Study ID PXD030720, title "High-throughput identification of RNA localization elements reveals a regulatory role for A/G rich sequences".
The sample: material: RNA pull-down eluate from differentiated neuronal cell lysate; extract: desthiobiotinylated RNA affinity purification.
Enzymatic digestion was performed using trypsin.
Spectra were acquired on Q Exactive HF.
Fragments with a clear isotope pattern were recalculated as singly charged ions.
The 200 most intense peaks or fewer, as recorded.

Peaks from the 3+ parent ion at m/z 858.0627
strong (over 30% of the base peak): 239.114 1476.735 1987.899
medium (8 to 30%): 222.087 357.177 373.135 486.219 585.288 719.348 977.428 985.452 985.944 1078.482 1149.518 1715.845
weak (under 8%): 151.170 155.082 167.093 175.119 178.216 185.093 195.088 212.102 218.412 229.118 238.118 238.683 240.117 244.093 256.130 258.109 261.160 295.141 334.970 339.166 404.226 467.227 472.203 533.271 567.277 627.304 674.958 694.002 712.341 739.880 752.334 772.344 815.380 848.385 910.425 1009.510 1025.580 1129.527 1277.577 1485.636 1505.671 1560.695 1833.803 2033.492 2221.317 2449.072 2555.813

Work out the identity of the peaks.
175.119 y1 | 404.226 y3 | 533.271 y4 | 719.348 y5 | 848.385 y6 | 977.428 y7 | 1078.482 y8 | 1149.518 y9 | 1277.577 y10 | 752.334 y12^2 | 1560.695 y13 | 1987.899 y18 | 229.118 b2 | 357.177 b3 | 486.219 b4 | 585.288 b5 | 772.344 y13-NH3^2 | 985.452 y18-H2O^2 | 985.944 y18-NH3^2 | 339.166 b3-H2O | 567.277 b5-H2O | 155.082 int PG | 238.118 int PGT-H2O | 244.093 int DQ | 256.130 int PGT | 258.109 int QE | 373.135 int DQE | 472.203 int DQEV

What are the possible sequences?
#1 LDQEVPGTTAGPEQATEEWETQR - high

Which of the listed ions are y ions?
y1, y3, y4, y5, y6, y7, y8, y9, y10, y12, y13 and y18.

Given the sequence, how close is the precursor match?
Compared with the calculated m/z (858.0648), the error amounts to -2.4 ppm.